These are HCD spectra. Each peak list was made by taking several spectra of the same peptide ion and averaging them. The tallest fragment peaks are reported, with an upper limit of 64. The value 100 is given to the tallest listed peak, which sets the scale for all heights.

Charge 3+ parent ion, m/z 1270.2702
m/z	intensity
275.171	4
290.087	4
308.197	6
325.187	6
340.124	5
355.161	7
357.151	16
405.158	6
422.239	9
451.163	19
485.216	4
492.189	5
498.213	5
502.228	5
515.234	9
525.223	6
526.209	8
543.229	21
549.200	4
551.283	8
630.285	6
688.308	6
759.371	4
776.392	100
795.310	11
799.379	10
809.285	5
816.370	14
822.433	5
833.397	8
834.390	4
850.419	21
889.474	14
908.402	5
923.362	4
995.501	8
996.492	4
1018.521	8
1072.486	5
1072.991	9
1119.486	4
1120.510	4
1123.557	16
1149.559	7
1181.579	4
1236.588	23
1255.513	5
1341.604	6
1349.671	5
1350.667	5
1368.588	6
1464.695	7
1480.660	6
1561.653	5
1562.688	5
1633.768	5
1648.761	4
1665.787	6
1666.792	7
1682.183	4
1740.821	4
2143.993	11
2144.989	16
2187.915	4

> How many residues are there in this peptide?
Peptide length = 31 residues.

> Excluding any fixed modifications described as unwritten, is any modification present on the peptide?
Yes, it bears carbamidomethylation on C11 and carbamidomethylation on C16.

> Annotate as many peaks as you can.
y2 275.171 | y3 422.239 | y4 551.283 | y6 776.392 | y7 889.474 | y8 1018.521 | y9 1149.559 | y10 1236.588 | y11 1349.671 | y12 1464.695 | y17 2143.993 | y17²⁺ 1072.486 | y27²⁺ 1633.768 | b3 357.151 | b4 543.229 | b7 850.419 | b10 1181.579 | b11 1341.604 | y6-NH3 759.371 | b3-NH3 340.124 | b4-H2O 525.223 | b4-NH3 526.209 | a4 515.234 | a7 822.433 | internal PPL 308.197 | internal PQE 355.161 | internal FC[+57.0215]P 405.158 | internal PSFC[+57.0215] 492.189 | internal PQEF 502.228 | internal PQEFQ 630.285 | internal PSFC[+57.0215]PV 688.308 | internal PC[+57.0215]FFQD 795.310 | y17²⁺ iso1 1072.991 | y11 iso1 1350.667 | y17 iso1 2144.989

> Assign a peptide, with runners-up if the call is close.
#1 QNNWPPLPSFC[+57.0215]PVKPC[+57.0215]FFQDISMEIPQEFQK	almost certain

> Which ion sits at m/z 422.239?
m/z: 422.239 | Ion: y3 | Description: the last 3 residues (FQK), charge 1+

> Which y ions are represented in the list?
y2, y3, y4, y6, y7, y8, y9, y10, y11, y12, y17 and y27.